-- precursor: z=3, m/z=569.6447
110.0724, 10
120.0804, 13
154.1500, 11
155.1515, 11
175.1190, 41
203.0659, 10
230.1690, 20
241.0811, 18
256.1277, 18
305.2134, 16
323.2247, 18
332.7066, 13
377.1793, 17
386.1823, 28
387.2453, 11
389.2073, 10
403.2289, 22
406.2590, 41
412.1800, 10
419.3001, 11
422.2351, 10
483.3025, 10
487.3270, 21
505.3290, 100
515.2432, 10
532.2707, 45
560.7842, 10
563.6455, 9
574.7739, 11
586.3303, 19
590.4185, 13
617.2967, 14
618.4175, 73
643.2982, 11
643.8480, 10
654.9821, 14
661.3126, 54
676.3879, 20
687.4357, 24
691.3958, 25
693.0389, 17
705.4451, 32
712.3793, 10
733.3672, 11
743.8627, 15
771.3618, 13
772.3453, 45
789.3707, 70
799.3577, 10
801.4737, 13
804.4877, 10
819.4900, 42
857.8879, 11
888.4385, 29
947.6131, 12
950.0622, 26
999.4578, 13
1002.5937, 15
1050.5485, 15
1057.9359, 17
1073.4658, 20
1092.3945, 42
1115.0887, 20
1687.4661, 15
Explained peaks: 175.1190: y1 +R, 403.2289: y3 +LD, 532.2707: y4 +E, 661.3126: y5 +E, 789.3707: y6 +Q, 888.4385: y7 +V, 406.2590: b1 +(+304.21)-T, 505.3290: b2 +V, 618.4175: b3 +L, 705.4451: b4 +S, 819.4900: b5 +N, 515.2432: y4-NH3, 643.2982: y5-H2O, 771.3618: y6-H2O, 772.3453: y6-NH3, 386.1823: y6-H2O^2, 687.4357: b4-H2O, 801.4737: b5-H2O, 590.4185: a3, 563.6455: p-H2O^3, 305.2134: cleaved tag
Rank 1: (+304.21)-TVLSNVQEELDR [0.99]
Modifications: a TMTpro tag on the N-terminus
Elemental formula: C66[13C]7H124N18[15N]2O26
Calculated monoisotopic mass: 1705.9171 Da
Precursor error: -2.8 ppm
Bonds covered: 10 of 11
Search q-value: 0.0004
Taxon: Homo sapiens
Neutral mass: 1705.912 Da
Order not shown by the fragments: L10-D11

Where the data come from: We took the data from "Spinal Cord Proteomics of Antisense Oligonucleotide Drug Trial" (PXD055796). The specimen is from Homo sapiens. Protease for the digest: trypsin. Instrument: Orbitrap Astral, HCD.